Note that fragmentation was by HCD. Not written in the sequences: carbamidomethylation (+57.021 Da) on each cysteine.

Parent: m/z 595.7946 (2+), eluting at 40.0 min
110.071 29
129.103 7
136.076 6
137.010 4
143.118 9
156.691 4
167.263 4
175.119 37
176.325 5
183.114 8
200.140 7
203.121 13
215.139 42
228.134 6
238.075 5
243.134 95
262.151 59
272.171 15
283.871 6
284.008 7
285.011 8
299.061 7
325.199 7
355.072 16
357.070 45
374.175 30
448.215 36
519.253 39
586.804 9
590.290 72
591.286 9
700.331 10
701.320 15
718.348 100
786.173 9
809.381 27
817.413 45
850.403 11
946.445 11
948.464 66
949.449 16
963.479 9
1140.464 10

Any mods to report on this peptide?
No, nothing to report.

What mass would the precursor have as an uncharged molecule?
Evaluating 2 × (m/z − 1.00728) gives 1189.575 Da.

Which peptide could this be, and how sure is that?
LEMVQAAGTDR
Certainty: 0.99
Not ruled out: -

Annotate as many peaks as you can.
y1 175.119, VQ-CO internal 200.140, a2 215.139, VQ internal 228.134, b2 243.134, b3 374.175, y4 448.215, y5 519.253, y6 590.290, y7-H2O 700.331, y7-NH3 701.320, y7 718.348, y8 817.413, y9 948.464

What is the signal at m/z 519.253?
Peak at m/z 519.253, assigned y5: the last 5 residues (AGTDR), charge 1+.